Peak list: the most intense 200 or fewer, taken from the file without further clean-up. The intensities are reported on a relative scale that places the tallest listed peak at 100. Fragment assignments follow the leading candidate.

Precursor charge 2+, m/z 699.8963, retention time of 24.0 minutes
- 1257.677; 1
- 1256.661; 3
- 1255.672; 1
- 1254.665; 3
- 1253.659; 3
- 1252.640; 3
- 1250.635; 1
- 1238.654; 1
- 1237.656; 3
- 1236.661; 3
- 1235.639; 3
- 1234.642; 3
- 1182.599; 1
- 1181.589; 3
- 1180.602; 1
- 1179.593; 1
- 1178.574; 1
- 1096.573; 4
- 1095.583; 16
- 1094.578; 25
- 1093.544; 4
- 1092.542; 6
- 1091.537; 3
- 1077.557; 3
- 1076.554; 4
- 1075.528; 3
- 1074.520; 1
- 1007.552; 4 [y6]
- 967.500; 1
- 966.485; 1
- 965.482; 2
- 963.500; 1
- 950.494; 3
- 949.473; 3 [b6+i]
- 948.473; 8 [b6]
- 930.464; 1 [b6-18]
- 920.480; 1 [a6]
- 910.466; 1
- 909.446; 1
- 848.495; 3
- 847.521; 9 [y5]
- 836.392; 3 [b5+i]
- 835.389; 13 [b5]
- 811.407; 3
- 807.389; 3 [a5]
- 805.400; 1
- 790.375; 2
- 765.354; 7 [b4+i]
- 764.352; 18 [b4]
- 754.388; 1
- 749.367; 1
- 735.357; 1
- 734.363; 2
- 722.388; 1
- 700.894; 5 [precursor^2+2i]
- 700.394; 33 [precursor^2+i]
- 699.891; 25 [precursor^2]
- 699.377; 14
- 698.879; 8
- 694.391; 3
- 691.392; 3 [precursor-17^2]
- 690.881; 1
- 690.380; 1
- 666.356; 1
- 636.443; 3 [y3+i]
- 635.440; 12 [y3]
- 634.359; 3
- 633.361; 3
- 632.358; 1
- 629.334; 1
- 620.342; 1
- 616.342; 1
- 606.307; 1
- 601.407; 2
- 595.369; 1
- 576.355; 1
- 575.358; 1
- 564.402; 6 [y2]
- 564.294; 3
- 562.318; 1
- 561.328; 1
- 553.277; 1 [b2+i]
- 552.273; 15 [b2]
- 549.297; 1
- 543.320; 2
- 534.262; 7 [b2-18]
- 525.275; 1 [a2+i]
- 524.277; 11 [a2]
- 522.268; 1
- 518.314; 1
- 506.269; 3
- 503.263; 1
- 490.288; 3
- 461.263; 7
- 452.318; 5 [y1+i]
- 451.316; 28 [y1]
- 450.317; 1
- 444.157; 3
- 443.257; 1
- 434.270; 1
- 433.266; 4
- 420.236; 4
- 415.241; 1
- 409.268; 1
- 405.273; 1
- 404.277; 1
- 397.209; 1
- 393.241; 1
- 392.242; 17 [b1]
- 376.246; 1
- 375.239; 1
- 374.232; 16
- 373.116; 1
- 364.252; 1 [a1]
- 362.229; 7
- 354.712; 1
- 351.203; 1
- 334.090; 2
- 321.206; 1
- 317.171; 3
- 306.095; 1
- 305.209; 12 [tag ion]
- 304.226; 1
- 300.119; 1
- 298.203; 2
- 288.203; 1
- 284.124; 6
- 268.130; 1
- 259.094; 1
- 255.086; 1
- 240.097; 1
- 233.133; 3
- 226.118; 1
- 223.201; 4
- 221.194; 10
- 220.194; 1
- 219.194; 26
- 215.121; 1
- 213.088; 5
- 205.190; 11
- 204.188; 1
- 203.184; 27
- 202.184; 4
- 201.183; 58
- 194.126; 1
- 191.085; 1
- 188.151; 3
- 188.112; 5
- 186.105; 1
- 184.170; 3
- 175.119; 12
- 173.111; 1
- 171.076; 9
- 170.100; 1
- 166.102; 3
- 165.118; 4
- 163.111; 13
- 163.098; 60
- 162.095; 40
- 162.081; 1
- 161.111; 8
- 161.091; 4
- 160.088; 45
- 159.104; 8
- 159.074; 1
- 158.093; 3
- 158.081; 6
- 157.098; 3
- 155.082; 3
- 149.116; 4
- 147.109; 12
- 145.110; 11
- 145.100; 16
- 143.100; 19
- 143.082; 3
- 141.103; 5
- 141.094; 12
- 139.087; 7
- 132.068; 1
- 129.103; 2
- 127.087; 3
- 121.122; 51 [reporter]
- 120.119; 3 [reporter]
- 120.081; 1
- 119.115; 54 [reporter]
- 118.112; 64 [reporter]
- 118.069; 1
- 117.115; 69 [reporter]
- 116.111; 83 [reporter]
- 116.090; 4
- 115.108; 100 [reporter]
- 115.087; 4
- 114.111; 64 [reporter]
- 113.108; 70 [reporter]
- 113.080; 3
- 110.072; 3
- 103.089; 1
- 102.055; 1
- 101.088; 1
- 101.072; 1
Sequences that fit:
1) [+304.2054]-SC[+57.0215]PDAIK[+304.2054], probability 0.98
Modifications: an iTRAQ 8-plex tag on the N-terminus, carbamidomethylation on C2 and an iTRAQ 8-plex tag on K7 | Theoretical neutral mass: 1397.7798 Da | Precursor mass error: -1.3 ppm | Protein match: CD9 antigen (CD9, P21926) | Protein positions: 180-186 | Precursor neutral mass: 1397.778 Da | Residues whose order the peaks leave open: P3-D4

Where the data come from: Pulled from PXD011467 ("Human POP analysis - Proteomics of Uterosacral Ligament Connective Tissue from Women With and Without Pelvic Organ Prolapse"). The sample originates from Homo sapiens. Tissue ground in liquid nitrogen, extracted in SDS/DTT/Tris buffer at 95 °C with sonication, tryptic digestion, iTRAQ labelling, LC-MS/MS on a Q Exactive. Sample details: material: uterosacral ligament connective tissue. The digest was prepared with trypsin. Spectra were acquired on Q Exactive.